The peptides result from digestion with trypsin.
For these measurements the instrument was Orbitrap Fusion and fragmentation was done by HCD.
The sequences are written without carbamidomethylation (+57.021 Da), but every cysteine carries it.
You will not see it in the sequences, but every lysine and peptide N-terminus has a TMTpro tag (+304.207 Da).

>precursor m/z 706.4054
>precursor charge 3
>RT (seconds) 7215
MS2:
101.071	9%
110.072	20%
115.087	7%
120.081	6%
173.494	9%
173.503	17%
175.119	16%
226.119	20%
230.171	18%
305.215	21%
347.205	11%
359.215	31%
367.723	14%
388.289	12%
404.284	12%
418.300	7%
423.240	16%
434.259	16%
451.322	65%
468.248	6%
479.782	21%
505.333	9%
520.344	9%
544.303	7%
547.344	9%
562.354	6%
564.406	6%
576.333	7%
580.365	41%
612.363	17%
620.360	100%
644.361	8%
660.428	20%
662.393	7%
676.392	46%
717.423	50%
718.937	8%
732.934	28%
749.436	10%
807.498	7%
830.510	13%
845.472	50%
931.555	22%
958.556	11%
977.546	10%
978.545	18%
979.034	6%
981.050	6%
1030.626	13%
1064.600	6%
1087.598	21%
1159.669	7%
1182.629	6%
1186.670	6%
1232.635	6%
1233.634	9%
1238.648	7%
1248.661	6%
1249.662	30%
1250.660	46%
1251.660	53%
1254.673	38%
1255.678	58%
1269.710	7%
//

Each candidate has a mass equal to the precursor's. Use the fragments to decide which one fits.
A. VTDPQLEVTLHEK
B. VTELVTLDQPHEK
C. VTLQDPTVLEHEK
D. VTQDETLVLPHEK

Choice A, VTDPQLEVTLHEK. b and y ions matched to peaks: 15 for A, 6 for B, 8 for C and 6 for D.

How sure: 99%
Annotated peaks: b3 (620.360); y1 (451.322); b5 (845.472); y2 (580.365); y3++ (359.215); y5 (931.555); cleaved tag (305.215); b7 (1087.598); PQ internal (226.119); imm(H) (110.072); y6 (1030.626); y4 (830.510); b1 (404.284); b6 (958.556); y10++ (749.436); b2 (505.333); imm(Q) (101.071); y7 (1159.669); b9-H2O (1269.710); b8 (1186.670); y2-H2O (562.354); PQLE internal (468.248)
Likely also present: ELIFQETAR, charge 2, m/z 705.90; its peaks: y1 (175.119); y3 (347.205); b2 (547.344); b3 (660.428); b4 (807.498); y8 (977.546); b6 (1064.600)